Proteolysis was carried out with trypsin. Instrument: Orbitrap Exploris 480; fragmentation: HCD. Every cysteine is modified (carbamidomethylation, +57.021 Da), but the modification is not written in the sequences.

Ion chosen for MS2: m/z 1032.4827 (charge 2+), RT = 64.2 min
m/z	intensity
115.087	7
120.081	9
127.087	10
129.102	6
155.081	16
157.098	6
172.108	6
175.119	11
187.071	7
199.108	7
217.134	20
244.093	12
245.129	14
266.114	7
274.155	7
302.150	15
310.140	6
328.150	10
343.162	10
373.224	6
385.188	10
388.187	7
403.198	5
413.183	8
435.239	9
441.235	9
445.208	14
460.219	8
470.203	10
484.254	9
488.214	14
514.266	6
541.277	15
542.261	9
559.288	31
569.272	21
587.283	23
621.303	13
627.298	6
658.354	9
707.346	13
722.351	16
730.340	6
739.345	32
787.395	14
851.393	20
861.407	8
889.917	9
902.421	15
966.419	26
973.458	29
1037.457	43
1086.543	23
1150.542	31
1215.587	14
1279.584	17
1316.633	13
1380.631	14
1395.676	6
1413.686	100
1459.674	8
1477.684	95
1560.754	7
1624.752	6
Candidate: VGEGPFPTELADETGELM(ox)R - confident, 99%
Modified residues: oxidation on M18 | Formula: C88H138N22O33S | Mass error: -0.4 ppm | Matched intensity: 84% | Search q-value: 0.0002
Fragment annotation: 120.08 (immonium F); 127.09 (GP-CO internal); 129.10 (a2); 155.08 (GP internal); 157.10 (b2); 175.12 (y1); 187.07 (GE internal); 199.11 (PT internal); 217.13 (PF-CO internal); 244.09 (GEG internal); 245.13 (PF internal); 302.15 (GPF internal); 310.14 (PTE-H2O internal); 328.15 (PTE internal); 343.16 (b4); 435.24 (y3); 441.24 (PTEL internal); 559.29 (a6); 569.27 (b6-H2O); 587.28 (b6); 621.30 (y5); 627.30 (PTELAD internal); 658.35 (y6-CH4SO); 707.35 (y13-CH4SO^2); 722.35 (y6); 730.34 (y13-H2O^2); 739.35 (y13^2); 787.40 (y7-CH4SO); 851.39 (y7); 861.41 (y15^2); 889.92 (y16^2); 902.42 (y8-CH4SO); 966.42 (y8); 973.46 (y9-CH4SO); 1037.46 (y9); 1086.54 (y10-CH4SO); 1150.54 (y10); 1215.59 (y11-CH4SO); 1279.58 (y11); 1316.63 (y12-CH4SO); 1380.63 (y12); 1413.69 (y13-CH4SO); 1459.67 (y13-H2O); 1477.68 (y13); 1560.75 (y14-CH4SO); 1624.75 (y14)